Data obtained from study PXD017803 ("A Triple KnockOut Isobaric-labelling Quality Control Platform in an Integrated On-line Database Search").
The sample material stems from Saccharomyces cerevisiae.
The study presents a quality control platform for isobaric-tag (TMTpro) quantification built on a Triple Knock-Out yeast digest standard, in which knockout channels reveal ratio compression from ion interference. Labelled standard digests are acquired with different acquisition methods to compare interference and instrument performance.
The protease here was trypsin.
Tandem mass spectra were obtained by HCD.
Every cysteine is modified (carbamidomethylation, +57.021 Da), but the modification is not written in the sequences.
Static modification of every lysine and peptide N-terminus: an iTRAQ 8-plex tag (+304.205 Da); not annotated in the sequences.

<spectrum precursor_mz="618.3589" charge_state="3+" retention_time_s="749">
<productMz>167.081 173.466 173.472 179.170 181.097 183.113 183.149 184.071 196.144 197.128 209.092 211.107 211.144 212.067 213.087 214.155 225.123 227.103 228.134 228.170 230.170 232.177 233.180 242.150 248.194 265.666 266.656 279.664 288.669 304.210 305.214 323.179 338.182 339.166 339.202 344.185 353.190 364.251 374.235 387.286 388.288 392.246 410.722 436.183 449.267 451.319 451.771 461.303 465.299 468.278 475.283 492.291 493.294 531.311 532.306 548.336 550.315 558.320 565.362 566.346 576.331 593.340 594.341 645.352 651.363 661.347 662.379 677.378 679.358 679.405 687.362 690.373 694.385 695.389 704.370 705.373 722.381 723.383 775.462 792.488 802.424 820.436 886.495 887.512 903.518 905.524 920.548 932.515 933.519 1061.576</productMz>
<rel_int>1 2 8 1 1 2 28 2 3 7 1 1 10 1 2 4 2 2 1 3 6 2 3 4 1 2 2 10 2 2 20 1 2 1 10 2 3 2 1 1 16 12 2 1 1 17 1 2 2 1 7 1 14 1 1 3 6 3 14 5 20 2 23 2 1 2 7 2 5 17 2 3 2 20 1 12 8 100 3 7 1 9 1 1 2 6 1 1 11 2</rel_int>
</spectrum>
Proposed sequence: STTEPIQLNNK (confidence 99%)
Modified residues: only the fixed ones | Matched intensity: 73% | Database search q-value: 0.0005 | Neutral mass: 1852.055 Da | Residues the ladder does not order: none
Fragment matches: 183.149 (internal PI-CO), 209.092 (internal EP-H2O), 211.144 (internal PI), 214.155 (internal IQ-CO), 227.103 (internal EP), 228.134 (internal LN), 242.150 (internal IQ), 305.214 (cleaved tag), 339.202 (internal PIQ), 364.251 (a1), 392.246 (b1), 451.319 (y1), 465.299 (a2), 475.283 (b2-H2O), 493.294 (b2), 548.336 (y2-NH3), 565.362 (y2), 566.346 (a3), 576.331 (b3-H2O), 594.341 (b3), 662.379 (y3-NH3), 679.405 (y3), 695.389 (a4), 705.373 (b4-H2O), 723.383 (b4), 775.462 (y4-NH3), 792.488 (y4), 802.424 (b5-H2O), 820.436 (b5), 903.518 (y5-NH3), 905.524 (a6), 920.548 (y5), 933.519 (b6), 1061.576 (b7)